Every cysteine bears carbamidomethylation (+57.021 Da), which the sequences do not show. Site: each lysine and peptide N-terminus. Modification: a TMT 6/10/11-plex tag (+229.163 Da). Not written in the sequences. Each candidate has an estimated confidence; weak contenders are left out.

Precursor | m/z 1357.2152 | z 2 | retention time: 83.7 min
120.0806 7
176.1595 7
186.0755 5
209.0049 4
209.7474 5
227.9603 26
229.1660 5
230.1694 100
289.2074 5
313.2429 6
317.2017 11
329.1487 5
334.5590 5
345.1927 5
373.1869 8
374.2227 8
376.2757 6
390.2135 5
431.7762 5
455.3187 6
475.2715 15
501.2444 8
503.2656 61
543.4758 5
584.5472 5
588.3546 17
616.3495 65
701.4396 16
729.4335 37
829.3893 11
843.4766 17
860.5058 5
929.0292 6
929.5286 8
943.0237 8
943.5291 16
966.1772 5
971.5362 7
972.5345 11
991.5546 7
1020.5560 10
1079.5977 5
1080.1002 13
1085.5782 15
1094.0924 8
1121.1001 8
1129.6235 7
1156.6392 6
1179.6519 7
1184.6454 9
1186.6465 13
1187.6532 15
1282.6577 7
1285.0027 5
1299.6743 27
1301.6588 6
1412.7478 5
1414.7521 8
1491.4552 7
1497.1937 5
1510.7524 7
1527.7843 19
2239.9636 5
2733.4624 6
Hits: {"SGELINQNVDLDKPGFAQFY": "firm"}
Elemental formula: C118[13C]8H191N27[15N]2O37
Calculated mass: 2712.4165 Da
Precursor error: -0.2 ppm
Bonds covered: 15 of 19
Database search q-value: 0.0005
Species: Drosophila melanogaster
Measured neutral mass: 2712.416 Da
Termini: one end was not made by the enzyme
Peak annotations: F immonium (120.0806) | cleaved tag (230.1694) | a1 (289.2074) | b1 (317.2017) | y2 (329.1487) | internal PGFA (373.1869) | b2 (374.2227) | internal KP (455.3187) | a3 (475.2715) | internal PGFAQ (501.2444) | b3 (503.2656) | a4 (588.3546) | b4 (616.3495) | a5 (701.4396) | b5 (729.4335) | y7 (829.3893) | b6 (843.4766) | b13++ (943.0237) | b13++ M+1 (943.5291) | b7 (971.5362) | b14++ (991.5546) | b8 (1085.5782) | b9 (1184.6454) | y8 (1186.6465) | y8 M+1 (1187.6532) | b10-NH3 (1282.6577) | b10 (1299.6743) | b11 (1412.7478) | y10 (1414.7521) | b12-NH3 (1510.7524) | b12 (1527.7843)

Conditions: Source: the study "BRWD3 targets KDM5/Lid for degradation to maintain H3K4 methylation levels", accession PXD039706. The sample was prepared from Drosophila melanogaster. The sample: material: embryos; time: 18-24 h after egg laying; extract: anti-HA immunoprecipitation; mixed conditions: BRWD3-HA IP and Oregon-R control IP, 3 replicates each. Proteolysis: trypsin. Instrument and fragmentation method: Orbitrap Fusion, HCD.